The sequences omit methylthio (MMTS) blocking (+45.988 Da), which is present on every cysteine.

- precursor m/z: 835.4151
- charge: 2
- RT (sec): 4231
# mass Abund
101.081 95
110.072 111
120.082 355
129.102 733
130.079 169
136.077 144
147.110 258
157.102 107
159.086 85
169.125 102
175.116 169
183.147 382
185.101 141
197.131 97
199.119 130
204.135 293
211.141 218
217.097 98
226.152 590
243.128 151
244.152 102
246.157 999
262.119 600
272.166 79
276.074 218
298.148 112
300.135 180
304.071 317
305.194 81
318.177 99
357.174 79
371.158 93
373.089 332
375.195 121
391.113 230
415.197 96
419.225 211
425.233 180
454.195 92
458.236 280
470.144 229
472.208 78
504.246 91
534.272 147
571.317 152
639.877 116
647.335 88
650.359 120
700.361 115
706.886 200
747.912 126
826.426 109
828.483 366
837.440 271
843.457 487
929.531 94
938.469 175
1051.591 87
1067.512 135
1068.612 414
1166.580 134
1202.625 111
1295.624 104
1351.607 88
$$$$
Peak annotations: imm(H) 110.072, imm(F) 120.082, y1 175.116, y2 246.157, b2 262.119, internal-NIE 357.174, y4 458.236, b4 504.246, y5 571.317, y6 700.361, y8 938.469, y9 1067.512, y10 1166.580, y11 1295.624
Assignment: FNIEVETHEIPDAR
ID confidence: 0.99
Other contenders: none
PTMs: none
Error: +2.9 ppm
Intensity explained: 27%
Protein match: ATP synthase 24 kDa subunit, mitochondrial (LOC102606142, M1CCF2)
Position in protein: 107-120
Measured neutral mass: 1668.816 Da

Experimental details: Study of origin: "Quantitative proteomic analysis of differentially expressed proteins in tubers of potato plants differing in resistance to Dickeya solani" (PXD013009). Taxonomy: Solanum tuberosum. The proteins were cleaved with trypsin. For these measurements the instrument was Q Exactive.